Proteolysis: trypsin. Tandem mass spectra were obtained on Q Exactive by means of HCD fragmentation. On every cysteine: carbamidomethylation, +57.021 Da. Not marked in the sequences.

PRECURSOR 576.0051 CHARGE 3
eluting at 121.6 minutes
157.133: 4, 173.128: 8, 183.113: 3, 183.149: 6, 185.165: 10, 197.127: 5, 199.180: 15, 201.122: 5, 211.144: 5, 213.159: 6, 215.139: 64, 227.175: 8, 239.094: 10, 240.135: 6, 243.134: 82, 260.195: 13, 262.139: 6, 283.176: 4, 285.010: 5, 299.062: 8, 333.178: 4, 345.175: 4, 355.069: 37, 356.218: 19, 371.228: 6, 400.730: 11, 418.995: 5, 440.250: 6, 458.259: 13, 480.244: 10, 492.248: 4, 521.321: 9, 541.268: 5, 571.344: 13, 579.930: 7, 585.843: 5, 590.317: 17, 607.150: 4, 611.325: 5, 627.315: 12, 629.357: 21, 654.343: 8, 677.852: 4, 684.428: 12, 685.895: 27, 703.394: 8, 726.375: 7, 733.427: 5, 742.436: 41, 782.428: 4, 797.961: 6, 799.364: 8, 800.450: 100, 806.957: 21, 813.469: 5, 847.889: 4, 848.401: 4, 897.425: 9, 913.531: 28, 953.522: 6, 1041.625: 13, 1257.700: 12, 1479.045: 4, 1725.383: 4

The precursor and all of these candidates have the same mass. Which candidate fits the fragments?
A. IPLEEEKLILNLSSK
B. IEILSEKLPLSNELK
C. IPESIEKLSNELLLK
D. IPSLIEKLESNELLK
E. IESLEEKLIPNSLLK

Chosen: B (IEILSEKLPLSNELK).

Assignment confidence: 99%
Fragment matches: 173.128 LS-CO internal | 183.113 LS-H2O internal | 183.149 LP-CO internal | 199.180 IL-CO internal | 201.122 LS internal | 211.144 LP internal | 215.139 a2 | 227.175 IL internal | 243.134 b2 | 260.195 y2 | 345.175 SEK internal | 356.218 b3 | 371.228 y3-H2O | 400.730 y7^2 | 458.259 LSEK internal | 521.321 y9^2 | 585.843 y10^2 | 590.317 y5 | 629.357 y11^2 | 654.343 PLSNEL internal | 685.895 y12^2 | 703.394 y6 | 733.427 y13-H2O^2 | 742.436 y13^2 | 782.428 y7-H2O | 797.961 y14-H2O^2 | 800.450 y7 | 806.957 y14^2 | 813.469 b7 | 913.531 y8 | 1041.625 y9 | 1257.700 y11